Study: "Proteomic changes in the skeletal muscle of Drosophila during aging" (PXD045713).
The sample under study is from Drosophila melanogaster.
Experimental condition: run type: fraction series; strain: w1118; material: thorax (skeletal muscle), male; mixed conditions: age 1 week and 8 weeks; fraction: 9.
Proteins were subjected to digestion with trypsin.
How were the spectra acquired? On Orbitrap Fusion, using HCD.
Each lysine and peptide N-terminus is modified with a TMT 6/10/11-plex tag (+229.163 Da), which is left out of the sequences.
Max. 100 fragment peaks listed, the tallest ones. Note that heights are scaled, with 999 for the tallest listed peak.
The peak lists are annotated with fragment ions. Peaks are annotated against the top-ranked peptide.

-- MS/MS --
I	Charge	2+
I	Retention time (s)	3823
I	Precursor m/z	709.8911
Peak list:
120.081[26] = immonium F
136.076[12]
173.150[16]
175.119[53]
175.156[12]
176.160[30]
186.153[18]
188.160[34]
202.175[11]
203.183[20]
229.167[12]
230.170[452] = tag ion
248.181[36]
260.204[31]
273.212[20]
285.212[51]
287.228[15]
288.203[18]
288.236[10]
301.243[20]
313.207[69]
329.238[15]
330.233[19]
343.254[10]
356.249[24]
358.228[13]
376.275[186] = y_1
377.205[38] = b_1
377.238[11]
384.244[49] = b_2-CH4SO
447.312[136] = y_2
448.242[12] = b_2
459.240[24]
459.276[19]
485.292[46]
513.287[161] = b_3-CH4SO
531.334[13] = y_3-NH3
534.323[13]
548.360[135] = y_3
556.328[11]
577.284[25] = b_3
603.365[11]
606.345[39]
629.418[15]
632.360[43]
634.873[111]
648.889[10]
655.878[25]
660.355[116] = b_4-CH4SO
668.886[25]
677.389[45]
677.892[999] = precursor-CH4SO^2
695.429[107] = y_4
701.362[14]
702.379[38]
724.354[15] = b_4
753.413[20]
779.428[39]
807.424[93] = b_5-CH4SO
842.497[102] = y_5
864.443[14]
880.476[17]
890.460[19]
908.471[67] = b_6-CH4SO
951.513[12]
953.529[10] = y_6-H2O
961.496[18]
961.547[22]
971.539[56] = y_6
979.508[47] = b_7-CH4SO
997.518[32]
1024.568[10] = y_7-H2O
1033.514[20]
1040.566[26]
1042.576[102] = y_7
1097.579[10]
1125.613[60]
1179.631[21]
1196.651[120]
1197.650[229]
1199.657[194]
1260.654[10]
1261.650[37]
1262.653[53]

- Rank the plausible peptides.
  {"M(ox)AEFFTAK": 0.99}

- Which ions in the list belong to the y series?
  y1, y2, y3, y4, y5, y6 and y7.

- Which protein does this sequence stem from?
  Black, isoform A (Adc, Q24062), residues 468 to 475.

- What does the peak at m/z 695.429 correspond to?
  The ion at m/z 695.429 is y_4, corresponding to the last 4 residues (FTAK), charge 1+.